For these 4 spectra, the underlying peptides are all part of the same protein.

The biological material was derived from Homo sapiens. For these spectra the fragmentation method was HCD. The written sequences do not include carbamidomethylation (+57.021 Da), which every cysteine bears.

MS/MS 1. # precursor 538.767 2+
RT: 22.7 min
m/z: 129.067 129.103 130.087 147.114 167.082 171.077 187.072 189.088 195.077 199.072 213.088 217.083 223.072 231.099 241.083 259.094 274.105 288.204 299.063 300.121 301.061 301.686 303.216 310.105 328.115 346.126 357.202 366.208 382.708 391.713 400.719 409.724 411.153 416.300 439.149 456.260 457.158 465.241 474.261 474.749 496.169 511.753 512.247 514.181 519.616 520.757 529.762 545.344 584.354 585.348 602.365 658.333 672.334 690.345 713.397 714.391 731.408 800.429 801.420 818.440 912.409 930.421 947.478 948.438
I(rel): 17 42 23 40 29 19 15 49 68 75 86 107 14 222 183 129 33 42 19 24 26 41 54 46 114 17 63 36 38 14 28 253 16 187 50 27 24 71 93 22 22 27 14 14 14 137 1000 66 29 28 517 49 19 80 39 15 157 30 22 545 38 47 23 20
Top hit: EESEGELRK 0.99
Annotated peaks: p-H2O++ (529.762), y7+ (818.440), y5+ (602.365), y7++ (409.724), a2+ (231.099), y3+ (416.300), b2-H2O+ (241.083), y6+ (731.408), b2+ (259.094), b3-H2O+ (328.115), internal-ES (217.083), internal-ES-H2O (199.072), y8-H2O++ (465.241), y4+ (545.344), y6-H2O++ (357.202), y2+ (303.216), internal-ES-CO (189.088), b8+ (930.421), y1-H2O+ (129.103), y5++ (301.686), y1+ (147.114), y6-H2O+ (713.397), b8-H2O+ (912.409), y6++ (366.208), internal-SEG (274.105), y7-H2O+ (800.429), y5-H2O+ (584.354), y7-H2O++ (400.719), internal-GELR (456.260), b4-H2O+ (457.158), y8+ (947.478), y1-NH3+ (130.087), y7-NH3+ (801.420), b3+ (346.126), internal-EG (187.072), b5-H2O+ (514.181)

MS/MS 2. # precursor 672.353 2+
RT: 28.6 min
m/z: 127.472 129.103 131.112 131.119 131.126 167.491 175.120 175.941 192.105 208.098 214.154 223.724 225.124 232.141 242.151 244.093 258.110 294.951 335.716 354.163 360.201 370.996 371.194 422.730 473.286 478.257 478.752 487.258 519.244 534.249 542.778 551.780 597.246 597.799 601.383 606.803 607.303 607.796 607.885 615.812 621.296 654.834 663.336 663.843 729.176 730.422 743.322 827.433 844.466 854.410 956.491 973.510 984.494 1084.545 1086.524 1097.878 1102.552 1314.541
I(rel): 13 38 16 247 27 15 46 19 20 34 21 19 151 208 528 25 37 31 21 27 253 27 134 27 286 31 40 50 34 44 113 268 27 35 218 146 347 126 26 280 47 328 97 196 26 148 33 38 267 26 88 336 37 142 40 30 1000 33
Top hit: LQEENEKLQGR 0.99
Annotated peaks: y9+ (1102.552), b2+ (242.151), y10-NH3++ (607.303), y8+ (973.510), y4+ (473.286), y10++ (615.812), y9++ (551.780), y7+ (844.466), y3+ (360.201), y5+ (601.383), y2+ (232.141), p-NH3++ (663.843), b2-NH3+ (225.124), y6+ (730.422), y10-H2O++ (606.803), y9-H2O+ (1084.545), b3+ (371.194), y9-H2O++ (542.778), y8-NH3+ (956.491), y8++ (487.258), y1+ (175.120), y7-NH3+ (827.433), internal-QE (258.110), b8+ (984.494), b6+ (743.322), y8-H2O++ (478.257), b3-NH3+ (354.163), internal-EN (244.093), a2+ (214.154)

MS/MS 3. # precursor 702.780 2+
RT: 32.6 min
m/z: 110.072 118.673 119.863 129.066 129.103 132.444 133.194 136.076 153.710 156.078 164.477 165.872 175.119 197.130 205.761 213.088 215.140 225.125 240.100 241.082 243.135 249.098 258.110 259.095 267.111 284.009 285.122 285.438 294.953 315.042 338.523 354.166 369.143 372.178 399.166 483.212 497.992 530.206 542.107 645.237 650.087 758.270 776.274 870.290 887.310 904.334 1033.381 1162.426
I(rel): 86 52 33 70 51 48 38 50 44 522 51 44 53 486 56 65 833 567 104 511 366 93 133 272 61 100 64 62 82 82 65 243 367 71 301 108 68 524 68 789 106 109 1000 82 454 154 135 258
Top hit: ELEEQMDMNEH 0.99
Annotated peaks: y6+ (776.274), a2+ (215.140), y5+ (645.237), b2-H2O+ (225.125), y4+ (530.206), y1+ (156.078), internal-EE-H2O (241.082), y7-NH3+ (887.310), b2+ (243.135), y3+ (399.166), internal-EE (259.095), y9+ (1162.426), b3-H2O+ (354.166), y7+ (904.334), y8+ (1033.381), internal-EQ (258.110), y6-H2O+ (758.270), b4-H2O+ (483.212), internal-EQ-H2O (240.100), immonium H (110.072), b3+ (372.178), y2+ (285.122), y2-H2O+ (267.111)

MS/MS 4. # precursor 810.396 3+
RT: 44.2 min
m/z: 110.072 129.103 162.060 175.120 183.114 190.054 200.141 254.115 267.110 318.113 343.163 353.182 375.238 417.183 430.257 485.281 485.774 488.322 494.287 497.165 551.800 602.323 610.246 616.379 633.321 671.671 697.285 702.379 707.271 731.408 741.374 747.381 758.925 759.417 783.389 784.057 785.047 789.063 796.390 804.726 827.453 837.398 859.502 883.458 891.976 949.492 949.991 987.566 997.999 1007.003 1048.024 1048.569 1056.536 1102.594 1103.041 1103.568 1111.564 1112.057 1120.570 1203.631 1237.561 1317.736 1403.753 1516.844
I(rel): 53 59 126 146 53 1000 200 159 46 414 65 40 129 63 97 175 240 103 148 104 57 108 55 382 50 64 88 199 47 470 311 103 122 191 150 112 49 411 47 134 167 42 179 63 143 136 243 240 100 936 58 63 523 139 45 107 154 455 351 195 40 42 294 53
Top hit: [Acetyl]-M[Oxidation]QVDDEHLSLTDQKDQLSLR 0.99
Annotated peaks: b1+ (190.054), y17++ (1007.003), y18++ (1056.536), y6+ (731.408), y19-NH3++ (1112.057), b2+ (318.113), p-CH4SO+++ (789.063), y5+ (616.379), y19++ (1120.570), y12+ (1403.753), y16++ iso1 (949.991), y8+ (987.566), y8-NH3++ (485.774), y12++ (702.379), y10+ (1203.631), y7+ (859.502), y8-H2O++ (485.281), y14++ (827.453), b2-CH4SO+ (254.115), y19-H2O++ (1111.564), y8++ (494.287), y1+ (175.120), y15++ (891.976), y9+ (1102.594), y16++ (949.492), p-NH3+++ (804.726), y3+ (375.238), a1+ (162.060), y13++ (758.925), y10++ (602.323), internal-DDEH (497.165), y19+++ (747.381), y4+ (488.322), y17-H2O++ (997.999), y7++ (430.257), internal-QVD (343.163), y17+++ (671.671), y15-NH3++ (883.458), b3+ (417.183), y18-NH3++ (1048.024), y9++ (551.800), y13+ (1516.844), immonium H (110.072), internal-EH (267.110), b3-CH4SO+ (353.182)

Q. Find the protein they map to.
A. Cingulin-like protein 1 (CGNL1, Q0VF96).

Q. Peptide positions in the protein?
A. EESEGELRK (673-681), LQEENEKLQGR (827-837), MQVDDEHLSLTDQKDQLSLR (1188-1207), ELEEQMDMNEH (1235-1245).

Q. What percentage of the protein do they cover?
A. 51 of 1302 residues, which is 4%.